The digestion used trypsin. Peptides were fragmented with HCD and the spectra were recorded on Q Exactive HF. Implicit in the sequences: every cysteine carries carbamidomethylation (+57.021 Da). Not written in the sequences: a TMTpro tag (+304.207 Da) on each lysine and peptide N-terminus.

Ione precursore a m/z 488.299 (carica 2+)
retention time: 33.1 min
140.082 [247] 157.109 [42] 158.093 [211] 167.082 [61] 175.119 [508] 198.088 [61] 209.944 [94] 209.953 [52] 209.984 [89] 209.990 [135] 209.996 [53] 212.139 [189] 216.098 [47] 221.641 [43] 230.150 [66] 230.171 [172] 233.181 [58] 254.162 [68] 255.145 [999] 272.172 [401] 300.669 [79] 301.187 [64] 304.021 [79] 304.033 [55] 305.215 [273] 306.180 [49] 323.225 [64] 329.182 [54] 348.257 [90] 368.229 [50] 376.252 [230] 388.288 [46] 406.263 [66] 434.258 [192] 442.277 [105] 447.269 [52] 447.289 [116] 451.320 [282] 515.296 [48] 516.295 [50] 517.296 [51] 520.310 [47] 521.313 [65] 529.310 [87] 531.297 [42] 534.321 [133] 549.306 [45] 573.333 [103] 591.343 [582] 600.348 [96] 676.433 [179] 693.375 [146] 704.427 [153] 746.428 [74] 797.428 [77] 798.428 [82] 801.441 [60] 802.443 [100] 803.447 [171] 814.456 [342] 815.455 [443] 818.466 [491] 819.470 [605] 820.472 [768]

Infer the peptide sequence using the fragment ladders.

At charge 2+, a precursor m/z of 488.299 gives a neutral mass of 974.583 Da.

y ladder from the C-terminus, baseline water + proton = 19.018:
y1 175.119: +156.101 = R
y2 272.172: +97.053 = P
y4 442.277: +170.105 = possibly A + V, or G + L/I
y5 529.310: +87.033 = S
y6 600.348: +71.038 = A
Interval from the last y ion to the full peptide (MH+): 375.24 = A with the terminal +304.21

Starting from a proton (1.007), the b series reads from the N-terminus:
b1 376.252: +375.245 = A with the terminal +304.21
b2 447.289: +71.037 = A
b3 534.321: +87.032 = S
b4 591.343: +57.022 = G
b5 704.427: +113.084 = L/I
Going from the last b ion to the whole peptide (MH+ minus water): 253.15 = possibly P + R

It matches AASGLPR, which is 974.583 Da by calculation. The ladders do not distinguish L from I.

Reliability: firm
Peak labels: 175.119 is y1; 272.172 is y2; 442.277 is y4; 221.641 is y4++; 529.310 is y5; 600.348 is y6; 376.252 is b1; 447.289 is b2; 534.321 is b3; 591.343 is b4; 704.427 is b5; 157.109 is y1-H2O; 158.093 is y1-NH3; 254.162 is y2-H2O; 255.145 is y2-NH3; 368.229 is y3-NH3; 573.333 is b4-H2O; 348.257 is a1; 676.433 is a5; 198.088 is internal ASG-H2O; 216.098 is internal ASG; 329.182 is internal ASGL; 305.215 is cleaved tag